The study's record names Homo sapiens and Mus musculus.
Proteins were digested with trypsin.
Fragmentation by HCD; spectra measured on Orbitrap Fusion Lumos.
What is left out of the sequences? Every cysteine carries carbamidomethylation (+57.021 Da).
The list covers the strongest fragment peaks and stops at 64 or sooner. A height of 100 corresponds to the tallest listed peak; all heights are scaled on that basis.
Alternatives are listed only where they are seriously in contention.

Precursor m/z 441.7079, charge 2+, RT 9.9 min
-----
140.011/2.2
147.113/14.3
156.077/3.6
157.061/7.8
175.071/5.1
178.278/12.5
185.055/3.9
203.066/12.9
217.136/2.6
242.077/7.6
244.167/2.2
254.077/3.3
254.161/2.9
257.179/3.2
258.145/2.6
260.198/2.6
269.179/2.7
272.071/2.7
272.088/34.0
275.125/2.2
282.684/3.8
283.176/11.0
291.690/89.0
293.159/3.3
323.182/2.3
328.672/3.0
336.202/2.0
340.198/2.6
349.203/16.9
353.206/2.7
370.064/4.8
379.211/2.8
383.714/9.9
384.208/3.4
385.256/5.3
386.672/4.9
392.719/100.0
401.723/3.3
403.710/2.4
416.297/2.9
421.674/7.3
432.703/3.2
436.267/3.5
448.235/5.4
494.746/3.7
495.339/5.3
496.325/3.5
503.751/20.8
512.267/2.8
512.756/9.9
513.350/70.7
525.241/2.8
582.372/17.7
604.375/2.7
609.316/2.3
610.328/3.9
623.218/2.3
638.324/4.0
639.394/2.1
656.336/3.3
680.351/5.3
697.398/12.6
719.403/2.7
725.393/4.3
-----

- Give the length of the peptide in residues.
  The peptide is 7 residues long.

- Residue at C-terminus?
  K = lysine.

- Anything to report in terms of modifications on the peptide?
  Yes, list phosphorylation on S3.

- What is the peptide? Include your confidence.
  SDS(ph)PRLK [0.99]

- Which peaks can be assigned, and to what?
    147.11 y1
  260.20 y2
  416.30 y3
  513.35 y4
  257.18 y4++
  680.35 y5
  203.07 b2
  370.06 b3
  623.22 b5
  495.34 y4-H2O
  496.33 y4-NH3
  582.37 y5-H3PO4
  291.69 y5-H3PO4++
  697.40 y6-H3PO4
  349.20 y6-H3PO4++
  185.06 b2-H2O
  272.09 b3-H3PO4
  525.24 b5-H3PO4
  638.32 b6-H3PO4
  175.07 a2
  392.72 precursor-H3PO4++
  432.70 precursor-H2O++
  254.16 int. PR

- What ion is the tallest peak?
  The peak at m/z 392.719 is the ion precursor-H3PO4++, which here means the whole peptide after loss of phosphoric acid.

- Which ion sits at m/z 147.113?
  The signal at m/z 147.113 corresponds to y1, namely the last residue (K), charge 1+.

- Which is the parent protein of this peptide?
  Nipped-B-like protein (NIPBL, Q6KC79, Homo sapiens), residues 788 to 794; it is shared, with other genes numbering 1.

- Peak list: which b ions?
  b2, b3 and b5.